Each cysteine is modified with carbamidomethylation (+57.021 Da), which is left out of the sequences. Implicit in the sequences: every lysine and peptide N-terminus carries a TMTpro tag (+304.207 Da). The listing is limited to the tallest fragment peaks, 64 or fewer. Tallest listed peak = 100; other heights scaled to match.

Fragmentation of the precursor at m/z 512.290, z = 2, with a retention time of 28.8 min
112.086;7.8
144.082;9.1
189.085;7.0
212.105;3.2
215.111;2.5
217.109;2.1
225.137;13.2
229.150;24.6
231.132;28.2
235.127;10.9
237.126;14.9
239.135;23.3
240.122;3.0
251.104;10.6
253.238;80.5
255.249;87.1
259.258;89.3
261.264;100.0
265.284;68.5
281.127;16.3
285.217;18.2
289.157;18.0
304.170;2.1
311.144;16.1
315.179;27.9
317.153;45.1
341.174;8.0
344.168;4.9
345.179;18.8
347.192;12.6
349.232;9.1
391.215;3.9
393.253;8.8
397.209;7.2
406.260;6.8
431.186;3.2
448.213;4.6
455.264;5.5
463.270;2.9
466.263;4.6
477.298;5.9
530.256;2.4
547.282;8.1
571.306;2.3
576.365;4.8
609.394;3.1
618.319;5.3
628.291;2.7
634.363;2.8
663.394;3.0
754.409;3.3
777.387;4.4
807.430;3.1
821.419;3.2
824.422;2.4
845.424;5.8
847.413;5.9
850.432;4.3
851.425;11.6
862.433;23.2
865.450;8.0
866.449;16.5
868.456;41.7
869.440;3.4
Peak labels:
547.282  y5
112.086  immonium R-NH3
406.260  b1
477.298  b2
618.319  y6
576.365  b3
448.213  y4
431.186  y4-NH3
663.394  b4
215.111  y2-NH3
530.256  y5-NH3
Proposed sequence: TAVSEGR, tentative
Precursor neutral mass: 1022.565 Da

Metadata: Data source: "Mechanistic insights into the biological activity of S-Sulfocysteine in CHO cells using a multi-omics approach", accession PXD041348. This one is from Cricetulus griseus. Sample conditions: run type: fraction series; strain: CHO-K1 GS; material: cells; extract: tryptic peptides, high pH reversed-phase fraction; fraction: fraction 1. Protease used: trypsin. Spectra were acquired on timsTOF Pro.